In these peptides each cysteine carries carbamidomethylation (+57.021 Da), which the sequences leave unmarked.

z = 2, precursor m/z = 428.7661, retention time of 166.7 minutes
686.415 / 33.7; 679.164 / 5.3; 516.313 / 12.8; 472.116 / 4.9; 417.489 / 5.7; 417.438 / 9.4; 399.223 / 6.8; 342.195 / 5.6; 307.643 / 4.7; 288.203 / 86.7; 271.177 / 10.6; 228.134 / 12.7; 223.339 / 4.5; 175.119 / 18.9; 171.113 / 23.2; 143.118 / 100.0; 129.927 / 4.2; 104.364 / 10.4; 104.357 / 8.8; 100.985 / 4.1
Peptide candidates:
  GLGLLDIR - very high
Modified residues: none
Elemental formula: C38H69N11O11
Calculated mass: 855.5178 Da
Error: -0.2 ppm
Cleavages seen: 5 of 7
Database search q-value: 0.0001
Order not shown by the fragments: G1-L2, L5-D6
Fragment assignments: a2 at 143.118, y2 at 288.203, y6 at 686.415, b2 at 171.113, y1 at 175.119, y4 at 516.313, b3 at 228.134, y2-NH3 at 271.177, internal GLLD at 399.223

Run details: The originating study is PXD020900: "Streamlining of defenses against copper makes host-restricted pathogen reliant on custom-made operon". Sample: Bordetella bronchiseptica. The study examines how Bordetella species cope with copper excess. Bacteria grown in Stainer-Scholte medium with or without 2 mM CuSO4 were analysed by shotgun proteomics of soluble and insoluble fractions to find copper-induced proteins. Conditions of this sample: material: cells; medium: Stainer-Scholte medium. For digestion, trypsin was used. MS used: Q Exactive.